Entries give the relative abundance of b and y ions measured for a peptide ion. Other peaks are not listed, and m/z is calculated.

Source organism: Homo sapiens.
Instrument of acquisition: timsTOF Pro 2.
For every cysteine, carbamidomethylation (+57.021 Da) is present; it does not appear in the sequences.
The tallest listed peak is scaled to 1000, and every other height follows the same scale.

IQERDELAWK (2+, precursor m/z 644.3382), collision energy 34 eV
527.294=651 "b4"
642.321=583 "b5"
771.363=568 "b6"
884.447=629 "b7"
955.484=1000 "b8"
1046.526=621 "y8"
1141.564=636 "b9"
1174.585=629 "y9"

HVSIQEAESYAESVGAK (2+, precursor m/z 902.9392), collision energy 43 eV
237.135=488 "b2"
275.171=491 "y3"
324.167=384 "b3"
374.240=534 "y4"
437.251=505 "b4"
461.272=324 "y5"
565.309=666 "b5"
590.314=370 "y6"
661.352=406 "y7"
694.352=342 "b6"
765.389=359 "b7"
824.415=349 "y8"
894.432=1000 "b8"
911.447=366 "y9"
981.464=157 "b9"
1040.490=199 "y10"
1111.527=167 "y11"
1144.527=313 "b10"
1215.564=249 "b11"
1240.569=608 "y12"
1344.607=199 "b12"
1368.628=295 "y13"
1431.639=157 "b13"
1481.712=249 "y14"
1568.744=299 "y15"

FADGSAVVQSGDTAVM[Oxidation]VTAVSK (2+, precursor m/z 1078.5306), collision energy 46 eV
391.161=817 "b4"
505.298=333 "y5"
549.230=692 "b6"
648.299=233 "b7"
747.367=767 "b8"
751.402=908 "y7"
850.470=992 "y8"
875.426=725 "b9"
962.458=917 "b10"
1019.479=1000 "b11"
1235.554=533 "b13"
1405.659=717 "b15"
1409.694=375 "y14"

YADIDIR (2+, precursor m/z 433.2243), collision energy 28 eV
288.203=422 "y2"
403.230=261 "y3"
463.219=467 "b4"
578.246=235 "b5"
691.330=490 "b6"
702.378=1000 "y6"

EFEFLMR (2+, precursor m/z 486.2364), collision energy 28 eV
306.159=526 "y2"
419.243=1000 "y3"
566.312=709 "y4"
695.354=587 "y5"
842.423=249 "y6"

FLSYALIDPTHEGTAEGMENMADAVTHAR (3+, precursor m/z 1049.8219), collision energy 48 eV
348.192=522 "b3"
383.215=396 "y3"
484.263=392 "y4"
543.261=504 "y10^2"
582.292=806 "b5"
583.331=419 "y5"
607.783=527 "y11^2"
654.368=982 "y6"
673.303=185 "y12^2"
695.376=252 "b6"
701.814=1000 "y13^2"
766.335=455 "y14^2"
769.395=414 "y7"
801.854=518 "y15^2"
808.460=482 "b7"
840.432=648 "y8"
923.487=293 "b8"
971.473=338 "y9"
1013.939=338 "y19^2"
1085.516=392 "y10"
1112.989=459 "y21^2"
1170.503=514 "y22^2"
1214.558=59 "y11"
1227.045=374 "y23^2"
1247.549=406 "b23^2"
1283.587=369 "y24^2"
1319.105=536 "y25^2"
1387.689=423 "b12"
1402.620=450 "y13"
1444.153=293 "y27^2"
1444.711=333 "b13"
1451.655=482 "b27^2"
1487.173=324 "b28^2"
1531.663=261 "y14"

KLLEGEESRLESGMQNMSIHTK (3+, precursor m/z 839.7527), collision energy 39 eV
355.270=390 "b3"
385.219=576 "y3"
484.313=1000 "b4"
585.336=250 "y5"
642.843=631 "b11^2"
670.377=339 "b6"
714.870=758 "b13^2"
799.420=644 "b7"
830.419=331 "y7"
844.420=419 "b15^2"
859.919=623 "y15^2"
924.441=407 "y16^2"
958.477=161 "y8"
988.962=186 "y17^2"
1017.473=394 "y18^2"
1067.019=267 "b19^2"
1081.994=572 "y19^2"
1089.518=432 "y9"
1135.549=424 "b20^2"
1138.536=110 "y20^2"
1146.539=212 "y10"
1195.078=581 "y21^2"
1233.571=250 "y11"

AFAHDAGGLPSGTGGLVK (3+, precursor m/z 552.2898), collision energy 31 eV
408.235=518 "y9^2"
542.236=355 "b5"
613.273=267 "b6"
670.294=309 "b7"
718.409=1000 "y8"
727.316=378 "b8"
815.462=218 "y9"
840.400=283 "b9"

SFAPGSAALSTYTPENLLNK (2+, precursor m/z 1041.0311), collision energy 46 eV
374.240=497 "y3"
403.198=816 "b4"
487.324=607 "y4"
547.251=669 "b6"
618.288=1000 "b7"
689.325=687 "b8"
802.409=693 "b9"
827.462=386 "y7"
889.441=203 "b10"
928.510=564 "y8"
1192.621=307 "y10"
1279.653=577 "y11"
1392.737=405 "y12"

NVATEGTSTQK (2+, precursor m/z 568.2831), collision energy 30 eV
285.156=618 "b3"
621.320=482 "y6"
750.363=508 "y7"
851.411=1000 "y8"
922.448=948 "y9"

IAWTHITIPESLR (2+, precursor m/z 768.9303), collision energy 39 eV
371.208=734 "b3"
375.235=283 "y3"
472.255=598 "b4"
601.330=951 "y5"
609.314=259 "b5"
714.414=360 "y6"
722.398=353 "b6"
815.462=612 "y7"
823.446=322 "b7"
928.546=1000 "y8"
936.530=318 "b8"
1065.605=395 "y9"
1166.653=98 "y10"